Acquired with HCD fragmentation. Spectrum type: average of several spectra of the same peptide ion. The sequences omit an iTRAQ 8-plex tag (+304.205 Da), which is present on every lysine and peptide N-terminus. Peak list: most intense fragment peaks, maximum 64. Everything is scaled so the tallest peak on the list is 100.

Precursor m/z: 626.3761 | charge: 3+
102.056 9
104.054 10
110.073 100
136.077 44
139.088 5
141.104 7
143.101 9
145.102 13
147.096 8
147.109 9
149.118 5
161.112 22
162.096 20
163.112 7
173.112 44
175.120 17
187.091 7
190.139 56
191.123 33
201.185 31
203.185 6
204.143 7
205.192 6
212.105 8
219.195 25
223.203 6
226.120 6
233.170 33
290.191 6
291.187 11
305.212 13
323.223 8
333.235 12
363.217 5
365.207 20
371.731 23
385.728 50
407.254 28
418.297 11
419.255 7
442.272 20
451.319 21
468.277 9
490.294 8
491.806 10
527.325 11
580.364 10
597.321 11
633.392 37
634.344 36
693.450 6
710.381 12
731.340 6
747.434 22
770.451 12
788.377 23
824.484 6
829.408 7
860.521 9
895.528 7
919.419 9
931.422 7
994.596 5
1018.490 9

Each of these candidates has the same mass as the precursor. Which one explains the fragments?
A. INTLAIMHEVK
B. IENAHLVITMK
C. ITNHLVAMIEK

Best fit: C

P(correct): 99%
Fragment ions:
mz,ion
451.319,y1
580.364,y2
693.450,y3
824.484,y4
895.528,y5
994.596,y6
418.297,b1
633.392,b3
770.451,b4
385.728,b4(2+)
442.272,b5(2+)
491.806,b6(2+)
527.325,b7(2+)
102.056,imm E
104.054,imm M
110.073,imm H
305.212,cleaved tag